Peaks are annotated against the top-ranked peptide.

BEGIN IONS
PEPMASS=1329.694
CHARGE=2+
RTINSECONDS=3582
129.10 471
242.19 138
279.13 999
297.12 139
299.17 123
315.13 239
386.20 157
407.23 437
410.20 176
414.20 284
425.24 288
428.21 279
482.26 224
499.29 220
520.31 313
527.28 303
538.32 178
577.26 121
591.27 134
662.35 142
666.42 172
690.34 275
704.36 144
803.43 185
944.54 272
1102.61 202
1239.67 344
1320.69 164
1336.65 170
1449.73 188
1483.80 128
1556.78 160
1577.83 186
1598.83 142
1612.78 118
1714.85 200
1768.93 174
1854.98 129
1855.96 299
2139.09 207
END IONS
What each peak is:
y2: 279.13
y3: 407.23
y4: 520.31
y8: 944.54
y10: 1102.61
y11: 1239.67
y13: 1483.80
y14: 1598.83
y16: 1768.93
y17: 1855.96
b5: 414.20
b6: 527.28
b7: 690.34
b8: 803.43
b15: 1556.78
b17: 1714.85
b21: 2139.09
a5: 386.20
a6: 499.29
a7: 662.35
parent-H2O++: 1320.69
int IK: 242.19
int GGAI: 299.17
int EGGA: 315.13
int PVLD: 425.24
int PVLDI: 538.32
int PVLDIK: 666.42
Best match: VEGGAIYLSGIDMIHGTPVLDIKPY, probability 99%
Chemical formula: C122H192N28O36S | Share of listed intensity explained: 73% | Backbone bonds with an ion: 13 of 24 | Protein: tRNA (adenine(37)-N6)-methyltransferase (TRMO, Q9BU70) | Measured neutral mass: 2657.373 Da

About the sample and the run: The sample was taken from Homo sapiens. Fragment ions were generated by HCD.